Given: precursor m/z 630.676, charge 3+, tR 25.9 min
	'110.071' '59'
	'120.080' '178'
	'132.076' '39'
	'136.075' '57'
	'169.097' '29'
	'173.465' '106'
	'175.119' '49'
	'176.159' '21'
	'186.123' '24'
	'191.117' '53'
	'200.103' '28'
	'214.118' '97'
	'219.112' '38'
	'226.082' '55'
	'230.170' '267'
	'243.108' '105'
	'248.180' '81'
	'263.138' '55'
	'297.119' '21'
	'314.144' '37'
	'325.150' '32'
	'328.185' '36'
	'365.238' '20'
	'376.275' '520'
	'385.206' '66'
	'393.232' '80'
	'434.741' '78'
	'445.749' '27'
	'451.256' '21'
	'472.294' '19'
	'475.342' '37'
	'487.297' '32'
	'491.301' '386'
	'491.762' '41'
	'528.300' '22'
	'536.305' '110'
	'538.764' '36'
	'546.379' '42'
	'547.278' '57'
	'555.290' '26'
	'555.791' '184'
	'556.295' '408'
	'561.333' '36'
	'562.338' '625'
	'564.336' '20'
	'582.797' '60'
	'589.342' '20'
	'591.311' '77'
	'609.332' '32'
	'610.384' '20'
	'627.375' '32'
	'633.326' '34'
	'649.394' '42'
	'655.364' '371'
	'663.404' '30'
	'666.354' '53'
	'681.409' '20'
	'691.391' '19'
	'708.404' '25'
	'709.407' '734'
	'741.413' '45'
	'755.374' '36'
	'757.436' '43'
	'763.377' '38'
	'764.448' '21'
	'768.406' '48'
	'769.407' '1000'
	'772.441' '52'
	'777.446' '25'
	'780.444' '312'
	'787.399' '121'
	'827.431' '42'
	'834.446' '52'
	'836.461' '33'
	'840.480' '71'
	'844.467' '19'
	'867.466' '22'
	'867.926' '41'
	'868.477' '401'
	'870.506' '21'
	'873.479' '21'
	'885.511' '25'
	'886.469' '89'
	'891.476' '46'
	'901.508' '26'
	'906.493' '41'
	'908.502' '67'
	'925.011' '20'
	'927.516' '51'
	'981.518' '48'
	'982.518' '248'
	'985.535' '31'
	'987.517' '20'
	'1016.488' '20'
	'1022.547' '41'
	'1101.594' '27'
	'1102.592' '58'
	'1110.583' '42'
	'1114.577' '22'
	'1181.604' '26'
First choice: (tmt)-YYVNVNQAFADK(tmt)
ID confidence: confident, 99%
Bonds covered: 11 of 11 | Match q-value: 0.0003 | From protein: Alpha,alpha-trehalose phosphate synthase subunit-like protein (CTHT_0055710, G0SC30) | Position in protein: 264-275
Peak assignments: 120.08 [Imm-F] | 136.08 [Imm-Y] | 186.12 [int. VN-CO] | 191.12 [int. AF-CO] | 200.10 [int. QA] | 214.12 [int. VN] | 219.11 [int. AF] | 230.17 [cleaved tag] | 243.11 [int. NQ] | 263.14 [int. YV] | 314.14 [int. NQA] | 365.24 [a1] | 376.28 [y1] | 393.23 [b1] | 445.75 [y6-H2O++] | 491.30 [y2] | 528.30 [a2] | 556.30 [b2] | 562.34 [y3] | 655.36 [b3] | 691.39 [y4-H2O] | 709.41 [y4] | 741.41 [a4] | 769.41 [b4] | 780.44 [y5] | 840.48 [a5] | 868.48 [b5] | 891.48 [y6-NH3] | 908.50 [y6] | 982.52 [b6] | 1022.55 [y7] | 1110.58 [b7] | 1181.60 [b8]

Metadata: The biological material was derived from Thermochaetoides thermophila. Sample details: strain: CGMCC 3.17990; material: mycelium; medium: CCM medium; time: 3 days growth; temperature: 30, 50 and 55 °C mixed in one TMT set; fraction: 12. Digestion was done with trypsin. MS/MS on Q Exactive Plus, fragmentation by HCD.